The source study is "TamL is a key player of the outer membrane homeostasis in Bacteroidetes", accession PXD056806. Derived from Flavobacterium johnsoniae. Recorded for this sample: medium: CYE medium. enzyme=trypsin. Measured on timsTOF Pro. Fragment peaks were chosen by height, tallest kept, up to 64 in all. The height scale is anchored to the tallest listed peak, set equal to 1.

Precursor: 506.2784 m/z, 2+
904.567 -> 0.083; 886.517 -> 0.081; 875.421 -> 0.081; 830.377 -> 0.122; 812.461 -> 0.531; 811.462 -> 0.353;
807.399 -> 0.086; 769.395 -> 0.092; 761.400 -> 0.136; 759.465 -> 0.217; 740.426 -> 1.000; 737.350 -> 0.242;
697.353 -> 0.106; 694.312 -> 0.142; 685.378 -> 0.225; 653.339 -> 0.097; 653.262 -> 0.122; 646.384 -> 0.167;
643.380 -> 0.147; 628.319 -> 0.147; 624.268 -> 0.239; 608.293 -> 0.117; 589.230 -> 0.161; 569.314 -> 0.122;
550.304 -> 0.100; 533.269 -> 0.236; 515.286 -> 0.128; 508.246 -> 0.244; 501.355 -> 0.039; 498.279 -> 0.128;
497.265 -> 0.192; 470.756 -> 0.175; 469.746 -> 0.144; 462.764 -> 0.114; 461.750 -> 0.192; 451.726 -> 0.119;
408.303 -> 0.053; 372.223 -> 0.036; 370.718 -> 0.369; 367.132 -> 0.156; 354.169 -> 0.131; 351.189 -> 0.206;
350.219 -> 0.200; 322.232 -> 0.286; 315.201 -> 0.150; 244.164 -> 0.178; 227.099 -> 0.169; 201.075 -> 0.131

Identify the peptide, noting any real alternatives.
- AEAPKAEAPK (99%)

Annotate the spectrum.
244.164 y2 | 315.201 y3 | 370.718 y7++ | 461.750 y9-H2O++ | 470.756 y9++ | 497.265 b5 | 515.286 y5 | 550.304 b6-H2O | 643.380 y6 | 697.353 b7 | 740.426 y7 | 811.462 y8

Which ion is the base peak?
The peak at m/z 740.426 is the ion y7, which here means the last 7 residues (PKAEAPK), charge 1+.